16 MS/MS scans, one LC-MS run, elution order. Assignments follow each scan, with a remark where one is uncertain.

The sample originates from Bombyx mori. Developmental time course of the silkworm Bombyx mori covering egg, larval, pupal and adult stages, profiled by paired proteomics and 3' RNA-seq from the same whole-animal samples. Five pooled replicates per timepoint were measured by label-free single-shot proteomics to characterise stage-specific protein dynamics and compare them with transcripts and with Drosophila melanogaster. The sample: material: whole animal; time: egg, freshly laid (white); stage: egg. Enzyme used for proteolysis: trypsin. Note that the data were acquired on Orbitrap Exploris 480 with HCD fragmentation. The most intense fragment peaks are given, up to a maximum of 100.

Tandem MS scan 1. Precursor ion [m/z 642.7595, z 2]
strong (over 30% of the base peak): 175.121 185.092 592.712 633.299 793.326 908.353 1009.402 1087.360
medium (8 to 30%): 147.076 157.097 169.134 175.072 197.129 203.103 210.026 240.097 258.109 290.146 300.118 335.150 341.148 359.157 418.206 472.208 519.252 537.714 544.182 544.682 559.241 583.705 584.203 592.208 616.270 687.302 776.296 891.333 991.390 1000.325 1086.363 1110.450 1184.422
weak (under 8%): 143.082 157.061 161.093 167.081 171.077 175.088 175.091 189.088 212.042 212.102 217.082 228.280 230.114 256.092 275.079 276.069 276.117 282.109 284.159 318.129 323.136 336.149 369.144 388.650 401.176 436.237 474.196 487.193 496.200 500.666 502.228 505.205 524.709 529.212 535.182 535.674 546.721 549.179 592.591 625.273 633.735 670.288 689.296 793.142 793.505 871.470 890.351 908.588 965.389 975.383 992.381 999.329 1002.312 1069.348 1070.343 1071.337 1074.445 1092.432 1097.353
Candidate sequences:
- SSTTDC[+57.0215]NTQDR (0.99)
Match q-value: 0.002
Peak labels:
175.12 → y1
290.15 → y2
418.21 → y3
519.25 → y4
633.30 → y5
793.33 → y6
908.35 → y7
1009.40 → y8
505.21 → y8^2
1110.45 → y9
175.07 → b2
276.12 → b3
401.18 → y3-NH3
502.23 → y4-NH3
616.27 → y5-NH3
776.30 → y6-NH3
388.65 → y6-NH3^2
890.35 → y7-H2O
891.33 → y7-NH3
991.39 → y8-H2O
992.38 → y8-NH3
496.20 → y8-H2O^2
1092.43 → y9-H2O
546.72 → y9-H2O^2
157.06 → b2-H2O
258.11 → b3-H2O
359.16 → b4-H2O
147.08 → a2
161.09 → int. ST-CO
171.08 → int. ST-H2O
185.09 → int. TT-H2O
189.09 → int. ST
203.10 → int. TT
212.10 → int. TQ-H2O
217.08 → int. TD
230.11 → int. TQ
275.08 → int. C[+57.0215]N
300.12 → int. TTD-H2O
318.13 → int. TTD

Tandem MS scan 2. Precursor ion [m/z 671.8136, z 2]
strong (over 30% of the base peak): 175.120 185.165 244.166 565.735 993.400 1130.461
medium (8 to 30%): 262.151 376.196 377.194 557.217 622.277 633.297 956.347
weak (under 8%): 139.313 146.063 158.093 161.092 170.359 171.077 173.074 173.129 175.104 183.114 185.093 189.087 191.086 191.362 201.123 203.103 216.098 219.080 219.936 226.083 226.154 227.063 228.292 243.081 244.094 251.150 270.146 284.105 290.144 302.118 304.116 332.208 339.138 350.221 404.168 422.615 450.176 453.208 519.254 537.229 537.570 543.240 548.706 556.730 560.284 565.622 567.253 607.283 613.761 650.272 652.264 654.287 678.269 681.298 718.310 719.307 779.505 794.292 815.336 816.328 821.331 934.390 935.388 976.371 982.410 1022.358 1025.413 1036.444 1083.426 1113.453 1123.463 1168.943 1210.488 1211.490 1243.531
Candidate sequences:
- VIHD[-18.0106]SQNNYDR (0.50)
- VIHDS[-18.0106]QNNYDR (0.40)
Protein match: Vitellogenin (VG, Q27309)
Peak labels for the first candidate:
175.12 → y1
290.14 → y2
453.21 → y3
567.25 → y4
681.30 → y5
993.40 → y8
1130.46 → y9
565.74 → y9^2
1243.53 → y10
622.28 → y10^2
350.22 → b3
158.09 → y1-NH3
976.37 → y8-NH3
1113.45 → y9-NH3
556.73 → y9-H2O^2
557.22 → y9-NH3^2
613.76 → y10-NH3^2
332.21 → b3-H2O
1036.44 → b9-NH3
185.17 → a2
216.10 → int. SQ
251.15 → int. IH
450.18 → int. HD[-18.0106]SQ

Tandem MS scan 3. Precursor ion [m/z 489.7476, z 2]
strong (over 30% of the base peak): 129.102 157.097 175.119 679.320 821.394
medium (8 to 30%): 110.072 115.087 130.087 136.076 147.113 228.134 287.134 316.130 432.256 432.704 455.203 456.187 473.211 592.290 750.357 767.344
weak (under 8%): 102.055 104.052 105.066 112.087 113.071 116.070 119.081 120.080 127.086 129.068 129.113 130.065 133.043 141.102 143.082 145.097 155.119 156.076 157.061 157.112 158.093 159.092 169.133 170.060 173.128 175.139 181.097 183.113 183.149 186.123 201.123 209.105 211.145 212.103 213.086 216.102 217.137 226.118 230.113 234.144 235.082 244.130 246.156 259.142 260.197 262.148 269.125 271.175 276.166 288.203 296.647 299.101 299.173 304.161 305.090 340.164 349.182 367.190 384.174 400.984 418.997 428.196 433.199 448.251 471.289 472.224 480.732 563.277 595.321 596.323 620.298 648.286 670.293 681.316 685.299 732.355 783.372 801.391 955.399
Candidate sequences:
- GVAASC[+57.0215]GVTR isolated at M+1 (0.99)
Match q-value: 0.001
Peak labels:
175.12 → y1
276.17 → y2
432.26 → y4
592.29 → y5
296.65 → y5^2
679.32 → y6
340.16 → y6^2
750.36 → y7
821.39 → y8
157.10 → b2
228.13 → b3
299.17 → b4
158.09 → y1-NH3
259.14 → y2-NH3
129.10 → a2
271.18 → a4
480.73 → parent-NH3^2
115.09 → int. AA-CO
143.08 → int. AA
173.13 → int. VT-CO
183.11 → int. VT-H2O
201.12 → int. VT
212.10 → int. AAS-H2O
230.11 → int. AAS
305.09 → int. SC[+57.0215]G
112.09 → immonium R-NH3
129.11 → immonium R
133.04 → immonium C(cam)

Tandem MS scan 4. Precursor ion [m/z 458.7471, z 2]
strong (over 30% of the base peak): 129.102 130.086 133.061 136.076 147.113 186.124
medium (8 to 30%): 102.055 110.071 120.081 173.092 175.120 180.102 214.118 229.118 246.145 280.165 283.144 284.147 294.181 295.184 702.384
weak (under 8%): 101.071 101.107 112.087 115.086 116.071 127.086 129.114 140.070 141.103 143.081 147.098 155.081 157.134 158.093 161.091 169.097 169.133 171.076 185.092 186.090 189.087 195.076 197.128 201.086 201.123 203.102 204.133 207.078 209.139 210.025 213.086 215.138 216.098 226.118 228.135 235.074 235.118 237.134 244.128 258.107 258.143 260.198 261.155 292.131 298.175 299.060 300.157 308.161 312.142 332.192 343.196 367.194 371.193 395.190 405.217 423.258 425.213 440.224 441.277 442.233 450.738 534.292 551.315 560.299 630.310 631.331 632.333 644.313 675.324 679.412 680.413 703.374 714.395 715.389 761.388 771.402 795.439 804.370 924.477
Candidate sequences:
- NVAADIANK isolated at M+1 (0.85)
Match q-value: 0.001; Protein match: Signal recognition particle receptor alpha subunit (778512, Q0N2R5)
Peak labels:
147.11 → y1
261.16 → y2
332.19 → y3
560.30 → y5
631.33 → y6
702.38 → y7
214.12 → b2
129.10 → y1-H2O
130.09 → y1-NH3
244.13 → y2-NH3
186.12 → a2
101.11 → immonium K
632.33 → y6 13C

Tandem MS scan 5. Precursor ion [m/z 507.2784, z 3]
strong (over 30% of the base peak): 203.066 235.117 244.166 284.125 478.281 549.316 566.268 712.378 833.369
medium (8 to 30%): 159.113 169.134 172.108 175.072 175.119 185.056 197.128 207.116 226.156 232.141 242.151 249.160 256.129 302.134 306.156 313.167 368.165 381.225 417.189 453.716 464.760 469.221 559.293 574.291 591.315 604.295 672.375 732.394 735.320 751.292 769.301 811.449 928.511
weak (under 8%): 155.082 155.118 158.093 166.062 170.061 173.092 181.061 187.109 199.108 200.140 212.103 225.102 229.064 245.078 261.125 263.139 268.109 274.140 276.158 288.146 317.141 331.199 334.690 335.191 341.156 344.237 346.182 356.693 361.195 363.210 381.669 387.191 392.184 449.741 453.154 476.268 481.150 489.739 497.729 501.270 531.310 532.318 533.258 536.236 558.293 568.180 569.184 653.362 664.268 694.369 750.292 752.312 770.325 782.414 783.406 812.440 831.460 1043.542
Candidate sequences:
- KAYIDPVKAEQEK isolated at M+1 (0.90)
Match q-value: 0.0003; Protein match: Stress-induced-phosphoprotein 1 (HOP, Q5CCL7)
Peak labels:
276.16 → y2
533.26 → y4
604.30 → y5
732.39 → y6
831.46 → y7
928.51 → y8
464.76 → y8^2
1043.54 → y9
200.14 → b2
591.32 → b5
387.19 → y3-NH3
574.29 → b5-NH3
501.27 → parent-NH3^3

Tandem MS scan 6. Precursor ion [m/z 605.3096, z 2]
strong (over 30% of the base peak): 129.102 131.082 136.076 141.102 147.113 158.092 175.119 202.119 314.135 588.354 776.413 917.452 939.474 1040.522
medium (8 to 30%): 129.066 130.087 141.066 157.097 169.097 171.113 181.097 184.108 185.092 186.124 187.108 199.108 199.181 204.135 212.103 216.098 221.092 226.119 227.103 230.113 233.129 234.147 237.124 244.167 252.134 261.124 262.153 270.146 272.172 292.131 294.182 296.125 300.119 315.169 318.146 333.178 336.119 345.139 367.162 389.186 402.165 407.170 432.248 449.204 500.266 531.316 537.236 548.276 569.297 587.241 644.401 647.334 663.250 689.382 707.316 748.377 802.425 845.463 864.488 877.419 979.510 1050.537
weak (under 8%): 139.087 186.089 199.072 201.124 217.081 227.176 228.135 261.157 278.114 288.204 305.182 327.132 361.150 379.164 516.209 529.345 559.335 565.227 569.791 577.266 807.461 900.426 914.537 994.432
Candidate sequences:
- APTYSC[+57.0215]QLIR isolated at M+1 (0.99)
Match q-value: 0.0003; Protein match: WD repeat-containing protein 37 (A0A8R2AKZ0)
Peak labels:
175.12 → y1
288.20 → y2
529.35 → y4
689.38 → y5
776.41 → y6
939.47 → y7
1040.52 → y8
169.10 → b2
270.15 → b3
158.09 → y1-NH3
252.13 → b3-H2O
141.10 → a2
449.20 → int. PTYS
136.08 → immonium Y

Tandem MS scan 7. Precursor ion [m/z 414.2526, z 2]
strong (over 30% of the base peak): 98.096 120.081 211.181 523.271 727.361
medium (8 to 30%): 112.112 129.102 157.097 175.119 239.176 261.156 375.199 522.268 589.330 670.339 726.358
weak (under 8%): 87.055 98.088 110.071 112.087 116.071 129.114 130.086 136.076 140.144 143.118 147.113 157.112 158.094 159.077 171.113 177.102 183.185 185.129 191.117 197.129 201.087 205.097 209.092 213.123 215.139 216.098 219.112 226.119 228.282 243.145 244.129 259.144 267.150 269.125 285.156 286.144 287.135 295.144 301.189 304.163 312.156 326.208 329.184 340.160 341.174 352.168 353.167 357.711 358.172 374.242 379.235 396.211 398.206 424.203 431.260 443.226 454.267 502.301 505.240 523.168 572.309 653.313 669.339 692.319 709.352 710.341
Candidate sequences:
- [+26.0157]-LVSAGINK (0.75)
Peak labels:
147.11 → y1
261.16 → y2
374.24 → y3
431.26 → y4
502.30 → y5
589.33 → y6
239.18 → b2
326.21 → b3
454.27 → b5
129.10 → y1-H2O
130.09 → y1-NH3
243.15 → y2-H2O
244.13 → y2-NH3
572.31 → y6-NH3
379.24 → b4-H2O
112.11 → a1
211.18 → a2
216.10 → int. SAG
285.16 → int. GIN
329.18 → int. SAGI
87.06 → immonium N

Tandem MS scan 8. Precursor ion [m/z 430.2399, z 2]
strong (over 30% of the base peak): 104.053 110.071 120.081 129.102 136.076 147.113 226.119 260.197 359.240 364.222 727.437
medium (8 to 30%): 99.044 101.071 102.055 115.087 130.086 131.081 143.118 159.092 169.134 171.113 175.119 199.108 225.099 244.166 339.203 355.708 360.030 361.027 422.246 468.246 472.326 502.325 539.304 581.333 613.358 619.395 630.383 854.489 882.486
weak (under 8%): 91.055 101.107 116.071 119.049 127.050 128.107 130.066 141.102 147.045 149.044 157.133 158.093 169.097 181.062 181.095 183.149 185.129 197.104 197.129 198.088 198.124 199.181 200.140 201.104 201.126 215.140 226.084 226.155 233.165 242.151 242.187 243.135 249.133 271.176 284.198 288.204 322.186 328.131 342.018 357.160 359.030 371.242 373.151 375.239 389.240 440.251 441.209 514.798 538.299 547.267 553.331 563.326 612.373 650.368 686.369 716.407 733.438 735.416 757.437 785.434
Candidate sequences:
- MPQLELK isolated at M+1 (0.90)
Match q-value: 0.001; Protein match: 26S proteasome non-ATPase regulatory subunit 1 (A0A8R2AM35)
Peak labels:
147.11 → y1
260.20 → y2
389.24 → y3
502.33 → y4
630.38 → y5
727.44 → y6
364.22 → y6^2
357.16 → b3
129.10 → y1-H2O
130.09 → y1-NH3
242.19 → y2-H2O
612.37 → y5-H2O
613.36 → y5-NH3
355.71 → y6-NH3^2
201.10 → a2
339.20 → int. PQL
468.25 → int. PQLE
581.33 → int. PQLEL
101.07 → immonium Q
101.11 → immonium K
102.06 → immonium E
104.05 → immonium M

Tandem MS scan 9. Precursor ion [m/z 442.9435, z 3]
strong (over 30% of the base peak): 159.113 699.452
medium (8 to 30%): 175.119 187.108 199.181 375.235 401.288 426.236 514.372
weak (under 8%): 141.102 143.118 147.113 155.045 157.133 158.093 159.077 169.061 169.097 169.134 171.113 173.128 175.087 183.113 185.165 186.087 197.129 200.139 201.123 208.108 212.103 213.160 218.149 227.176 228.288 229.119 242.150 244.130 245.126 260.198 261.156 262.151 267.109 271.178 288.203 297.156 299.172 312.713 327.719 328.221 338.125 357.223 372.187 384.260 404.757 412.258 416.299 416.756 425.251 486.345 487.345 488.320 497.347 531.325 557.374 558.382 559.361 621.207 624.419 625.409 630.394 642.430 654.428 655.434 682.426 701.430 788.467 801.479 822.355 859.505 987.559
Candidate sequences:
- IILGAASAVN[+0.9840]LKR (0.90)
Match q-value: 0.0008; Protein match: Mitochondrial aldehyde dehydrogenase (692889, Q2F5Y9)
Peak labels:
175.12 → y1
416.30 → y3
531.33 → y4
630.39 → y5
701.43 → y6
788.47 → y7
859.51 → y8
987.56 → y10
227.18 → b2
158.09 → y1-NH3
200.14 → y3-NH3^2
199.18 → a2

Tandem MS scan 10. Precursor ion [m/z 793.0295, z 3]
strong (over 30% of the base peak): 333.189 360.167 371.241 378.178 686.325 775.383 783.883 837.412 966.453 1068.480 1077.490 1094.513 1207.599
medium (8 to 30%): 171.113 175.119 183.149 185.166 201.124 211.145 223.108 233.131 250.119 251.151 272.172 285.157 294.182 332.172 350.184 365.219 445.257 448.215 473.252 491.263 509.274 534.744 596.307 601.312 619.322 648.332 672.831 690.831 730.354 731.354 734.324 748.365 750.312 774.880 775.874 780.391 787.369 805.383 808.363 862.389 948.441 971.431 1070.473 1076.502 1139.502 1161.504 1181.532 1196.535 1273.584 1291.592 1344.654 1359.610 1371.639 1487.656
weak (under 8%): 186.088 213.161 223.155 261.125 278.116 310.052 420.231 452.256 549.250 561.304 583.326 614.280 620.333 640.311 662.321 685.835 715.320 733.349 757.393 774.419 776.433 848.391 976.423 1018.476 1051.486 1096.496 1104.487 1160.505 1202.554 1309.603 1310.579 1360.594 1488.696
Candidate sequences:
- VANYFTGHQYQPYC[+57.0215]SIDGTR (0.99)
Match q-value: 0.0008
Peak labels:
175.12 → y1
333.19 → y3
561.30 → y5
648.33 → y6
808.36 → y7
971.43 → y8
1068.48 → y9
534.74 → y9^2
1196.54 → y10
1359.61 → y11
1487.66 → y12
1139.50 → y19^2
171.11 → b2
285.16 → b3
448.22 → b4
1018.48 → b9
1181.53 → b10
1309.60 → b11
1291.59 → b11-H2O

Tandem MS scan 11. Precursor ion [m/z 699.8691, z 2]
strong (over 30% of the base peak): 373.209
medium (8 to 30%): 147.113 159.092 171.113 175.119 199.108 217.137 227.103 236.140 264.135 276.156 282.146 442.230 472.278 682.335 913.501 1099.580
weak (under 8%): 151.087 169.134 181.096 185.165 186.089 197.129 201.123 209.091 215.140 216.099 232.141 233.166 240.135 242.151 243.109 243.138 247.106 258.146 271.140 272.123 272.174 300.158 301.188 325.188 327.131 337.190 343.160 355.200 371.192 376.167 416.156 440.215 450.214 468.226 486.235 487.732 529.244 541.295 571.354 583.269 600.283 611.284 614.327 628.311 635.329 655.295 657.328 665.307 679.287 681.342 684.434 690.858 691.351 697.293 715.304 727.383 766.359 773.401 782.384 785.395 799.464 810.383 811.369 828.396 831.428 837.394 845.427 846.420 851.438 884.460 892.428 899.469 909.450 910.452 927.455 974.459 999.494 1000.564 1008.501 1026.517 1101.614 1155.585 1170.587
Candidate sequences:
- [+42.0106]-EKWNDLVVPEK (0.85)
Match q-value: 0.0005
Peak labels:
147.11 → y1
276.16 → y2
373.21 → y3
472.28 → y4
571.35 → y5
684.43 → y6
799.46 → y7
913.50 → y8
1099.58 → y9
300.16 → b2
486.24 → b3
600.28 → b4
715.30 → b5
828.40 → b6
927.46 → b7
1026.52 → b8
258.15 → y2-H2O
355.20 → y3-H2O
541.30 → y9-H2O^2
282.15 → b2-H2O
468.23 → b3-H2O
697.29 → b5-H2O
810.38 → b6-H2O
811.37 → b6-NH3
909.45 → b7-H2O
1008.50 → b8-H2O
899.47 → a7
690.86 → parent-H2O^2
691.35 → parent-NH3^2
169.13 → int. VP-CO
197.13 → int. VP
199.11 → int. PE-CO
209.09 → int. PE-H2O
227.10 → int. PE
343.16 → int. NDL
416.16 → int. WND
442.23 → int. NDLV
529.24 → int. WNDL
159.09 → immonium W
910.45 → b7-H2O 13C

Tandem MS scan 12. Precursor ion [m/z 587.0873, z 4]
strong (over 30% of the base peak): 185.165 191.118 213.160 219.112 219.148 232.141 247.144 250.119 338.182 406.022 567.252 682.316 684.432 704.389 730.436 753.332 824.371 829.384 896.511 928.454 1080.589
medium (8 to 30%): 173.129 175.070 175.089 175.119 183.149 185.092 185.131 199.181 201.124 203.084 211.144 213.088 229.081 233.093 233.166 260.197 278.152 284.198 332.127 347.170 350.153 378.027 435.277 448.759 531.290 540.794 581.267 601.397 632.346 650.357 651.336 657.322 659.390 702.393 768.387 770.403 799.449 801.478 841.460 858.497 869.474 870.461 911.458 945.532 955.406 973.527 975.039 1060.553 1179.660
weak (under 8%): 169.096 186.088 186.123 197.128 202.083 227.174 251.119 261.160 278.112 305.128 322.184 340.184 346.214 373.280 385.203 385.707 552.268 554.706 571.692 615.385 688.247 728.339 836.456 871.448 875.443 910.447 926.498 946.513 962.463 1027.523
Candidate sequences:
- VLALPSTGEK[+57.0215]IVPITHTGPVMK (0.70)
- VLALPSTGE[+57.0215]KIVPITHTGPVMK (0.05)
Peak labels for the first candidate:
278.15 → y2
531.29 → y5
632.35 → y6
385.20 → y7^2
870.46 → y8
1080.59 → y10
540.79 → y10^2
1179.66 → y11
926.50 → y17^2
975.04 → y18^2
650.36 → y18^3
213.16 → b2
284.20 → b3
730.44 → y13-H2O^2
185.17 → a2

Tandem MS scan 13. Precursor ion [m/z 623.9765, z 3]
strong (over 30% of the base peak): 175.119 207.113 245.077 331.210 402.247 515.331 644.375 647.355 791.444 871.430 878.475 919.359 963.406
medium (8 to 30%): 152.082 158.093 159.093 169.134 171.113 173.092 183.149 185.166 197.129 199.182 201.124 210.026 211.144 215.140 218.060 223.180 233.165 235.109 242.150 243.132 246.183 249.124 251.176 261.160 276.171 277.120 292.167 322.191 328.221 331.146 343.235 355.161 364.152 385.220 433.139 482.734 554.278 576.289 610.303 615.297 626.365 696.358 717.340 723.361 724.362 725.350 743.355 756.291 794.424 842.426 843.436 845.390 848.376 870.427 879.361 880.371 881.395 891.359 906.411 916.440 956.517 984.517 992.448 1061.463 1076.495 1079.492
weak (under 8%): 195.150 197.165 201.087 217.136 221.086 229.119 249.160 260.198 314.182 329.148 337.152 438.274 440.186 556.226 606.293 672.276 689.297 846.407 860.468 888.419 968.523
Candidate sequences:
- FKGNYGD[-18.0106]DISFELAGVR (0.45)
- FKGNYGDD[-18.0106]ISFELAGVR (0.45)
Peak labels for the first candidate:
175.12 → y1
331.21 → y3
402.25 → y4
515.33 → y5
644.38 → y6
791.44 → y7
878.48 → y8
276.17 → b2
610.30 → b5
879.36 → b8
440.19 → b8^2
992.45 → b9
1079.49 → b10
158.09 → y1-NH3
314.18 → y3-NH3
385.22 → y4-NH3
626.37 → y6-H2O
860.47 → y8-H2O
1061.46 → b10-H2O
242.15 → int. LAG
364.15 → int. SFE
433.14 → int. YGD[-18.0106]D

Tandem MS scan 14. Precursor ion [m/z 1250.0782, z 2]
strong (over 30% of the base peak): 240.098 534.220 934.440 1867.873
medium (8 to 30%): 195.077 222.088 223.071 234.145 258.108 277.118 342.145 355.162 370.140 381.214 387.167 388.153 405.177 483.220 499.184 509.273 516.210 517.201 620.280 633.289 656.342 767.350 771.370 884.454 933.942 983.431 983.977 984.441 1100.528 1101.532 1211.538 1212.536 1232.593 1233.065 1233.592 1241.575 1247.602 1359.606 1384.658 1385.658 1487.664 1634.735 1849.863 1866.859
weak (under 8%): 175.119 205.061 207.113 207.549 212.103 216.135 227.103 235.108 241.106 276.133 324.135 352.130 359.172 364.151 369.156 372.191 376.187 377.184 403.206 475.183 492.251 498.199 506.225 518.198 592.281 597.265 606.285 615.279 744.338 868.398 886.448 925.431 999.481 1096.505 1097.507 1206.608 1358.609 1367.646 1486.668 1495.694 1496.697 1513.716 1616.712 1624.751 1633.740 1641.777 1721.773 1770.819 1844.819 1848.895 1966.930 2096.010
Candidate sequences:
- [+42.0106]-QSFEVPEQQHFTDLDFQFSK (0.90)
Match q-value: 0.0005; Protein match: Egg-specific protein (693022, Q17219)
Peak labels:
234.15 → y2
381.21 → y3
509.27 → y4
656.34 → y5
771.37 → y6
884.45 → y7
999.48 → y8
1100.53 → y9
1247.60 → y10
1384.66 → y11
1866.86 → y15
933.94 → y15^2
258.11 → b2
405.18 → b3
534.22 → b4
633.29 → b5
216.14 → y2-H2O
492.25 → y4-NH3
1495.69 → y12-NH3
925.43 → y15-NH3^2
240.10 → b2-H2O
387.17 → b3-H2O
388.15 → b3-NH3
516.21 → b4-H2O
615.28 → b5-H2O
377.18 → a3
506.23 → a4
1241.58 → parent-NH3^2
207.11 → int. SF-CO
227.10 → int. PE
235.11 → int. SF
276.13 → int. FQ
277.12 → int. FE
355.16 → int. PEQ
364.15 → int. SFE
376.19 → int. FEV
483.22 → int. PEQQ
620.28 → int. PEQQH
767.35 → int. PEQQHF
1101.53 → y9 13C
1385.66 → y11 13C
1496.70 → y12-NH3 13C

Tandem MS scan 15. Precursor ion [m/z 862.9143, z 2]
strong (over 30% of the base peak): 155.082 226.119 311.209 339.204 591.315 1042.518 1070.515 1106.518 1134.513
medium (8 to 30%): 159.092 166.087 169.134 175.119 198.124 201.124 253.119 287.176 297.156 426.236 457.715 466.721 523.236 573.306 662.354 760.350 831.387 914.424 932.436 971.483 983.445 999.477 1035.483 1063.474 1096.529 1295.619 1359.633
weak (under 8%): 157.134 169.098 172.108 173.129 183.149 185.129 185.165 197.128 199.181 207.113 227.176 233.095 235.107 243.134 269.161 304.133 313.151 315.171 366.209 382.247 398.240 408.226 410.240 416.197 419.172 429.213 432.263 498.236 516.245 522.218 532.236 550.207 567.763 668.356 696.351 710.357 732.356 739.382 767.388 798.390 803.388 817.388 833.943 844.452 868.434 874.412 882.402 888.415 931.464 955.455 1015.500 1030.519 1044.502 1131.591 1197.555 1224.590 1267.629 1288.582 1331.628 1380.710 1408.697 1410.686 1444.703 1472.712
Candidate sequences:
- M[+15.9949]RDMPIATMAPGALSF (0.90)
- MRDM[+15.9949]PIATMAPGALSF (0.10)
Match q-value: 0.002
Peak labels for the first candidate:
166.09 → y1
253.12 → y2
591.32 → y6
662.35 → y7
419.17 → b3
550.21 → b4
760.35 → b6
831.39 → b7
932.44 → b8
466.72 → b8^2
1063.47 → b9
532.24 → b9^2
1134.51 → b10
567.76 → b10^2
1288.58 → b12
1359.63 → b13
1472.71 → b14
235.11 → y2-H2O
573.31 → y6-H2O
696.35 → b6-CH4SO
767.39 → b7-CH4SO
868.43 → b8-CH4SO
914.42 → b8-H2O
457.72 → b8-H2O^2
999.48 → b9-CH4SO
523.24 → b9-H2O^2
1070.52 → b10-CH4SO
1224.59 → b12-CH4SO
1295.62 → b13-CH4SO
522.22 → a4
732.36 → a6
803.39 → a7
1035.48 → a9
1106.52 → a10
1331.63 → a13
226.12 → int. APG
297.16 → int. APGA
304.13 → int. ATM
339.20 → int. PGAL
426.24 → int. PGALS

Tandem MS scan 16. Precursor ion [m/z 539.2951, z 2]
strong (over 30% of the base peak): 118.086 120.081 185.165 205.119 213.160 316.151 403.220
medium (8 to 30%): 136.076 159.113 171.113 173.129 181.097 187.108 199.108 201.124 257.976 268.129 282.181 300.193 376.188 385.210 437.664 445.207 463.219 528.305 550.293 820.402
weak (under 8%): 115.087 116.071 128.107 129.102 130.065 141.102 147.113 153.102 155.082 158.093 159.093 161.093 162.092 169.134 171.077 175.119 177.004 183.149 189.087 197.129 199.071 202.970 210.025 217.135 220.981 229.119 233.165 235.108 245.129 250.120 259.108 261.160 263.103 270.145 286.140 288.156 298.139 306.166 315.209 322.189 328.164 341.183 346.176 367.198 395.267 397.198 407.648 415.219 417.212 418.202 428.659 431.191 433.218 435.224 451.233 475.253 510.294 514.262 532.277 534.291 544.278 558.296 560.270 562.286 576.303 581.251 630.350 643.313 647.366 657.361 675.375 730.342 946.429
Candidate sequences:
- IVSLDFPTSV (0.99)
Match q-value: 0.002
Peak labels:
118.09 → y1
205.12 → y2
306.17 → y3
403.22 → y4
550.29 → y5
213.16 → b2
300.19 → b3
528.31 → b5
675.38 → b6
187.11 → y2-H2O
288.16 → y3-H2O
385.21 → y4-H2O
532.28 → y5-H2O
282.18 → b3-H2O
395.27 → b4-H2O
510.29 → b5-H2O
657.36 → b6-H2O
185.17 → a2
161.09 → int. TS-CO
171.08 → int. TS-H2O
171.11 → int. PT-CO
173.13 → int. SL-CO
181.10 → int. PT-H2O
189.09 → int. TS
199.11 → int. PT
201.12 → int. SL
217.14 → int. FP-CO
229.12 → int. LD
235.11 → int. DF-CO
245.13 → int. FP
263.10 → int. DF
268.13 → int. PTS-H2O
286.14 → int. PTS
298.14 → int. SLD-H2O
316.15 → int. SLD
328.16 → int. FPT-H2O
346.18 → int. FPT
376.19 → int. LDF
415.22 → int. VSLD
463.22 → int. SLDF
120.08 → immonium F